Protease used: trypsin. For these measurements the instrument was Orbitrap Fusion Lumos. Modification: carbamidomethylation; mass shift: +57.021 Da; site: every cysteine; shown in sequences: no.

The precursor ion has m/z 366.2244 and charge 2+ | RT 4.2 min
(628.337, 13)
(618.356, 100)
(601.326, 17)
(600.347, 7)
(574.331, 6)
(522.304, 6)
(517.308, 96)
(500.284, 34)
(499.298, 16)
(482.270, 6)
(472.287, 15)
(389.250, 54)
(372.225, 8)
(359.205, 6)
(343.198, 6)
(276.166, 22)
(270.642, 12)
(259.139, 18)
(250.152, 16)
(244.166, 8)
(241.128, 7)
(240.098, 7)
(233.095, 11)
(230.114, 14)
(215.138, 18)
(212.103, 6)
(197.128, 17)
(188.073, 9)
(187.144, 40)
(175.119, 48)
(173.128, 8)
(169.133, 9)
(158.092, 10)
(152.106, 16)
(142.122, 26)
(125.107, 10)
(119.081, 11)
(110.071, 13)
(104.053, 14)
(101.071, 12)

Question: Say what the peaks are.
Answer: 618.356 [y(6)+] | 517.308 [y(5)+] | 389.250 [y(3)+] | 175.119 [y(1)+] | 187.144 [a(2)+] | 500.284 [y(5)-NH3+] | 276.166 [y(2)+] | 259.139 [y(2)-NH3+] | 215.138 [b(2)+] | 601.326 [y(6)-NH3+] | 197.128 [b(2)-H2O+] | 250.152 [y(5)-H2O++] | 499.298 [y(5)-H2O+] | 230.114 [internal-TAG] | 158.092 [y(1)-NH3+] | 372.225 [y(3)-NH3+] | 600.347 [y(6)-H2O+] | 212.103 [internal-TAG-H2O] | 343.198 [b(4)+]

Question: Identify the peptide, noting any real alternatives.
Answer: LTAGITR
Est. probability: 95%
Also possible: n/a

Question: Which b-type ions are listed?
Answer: b2 and b4.

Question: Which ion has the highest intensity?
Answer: The m/z 618.356 peak is y(6)+, meaning the last 6 residues (TAGITR), charge 1+.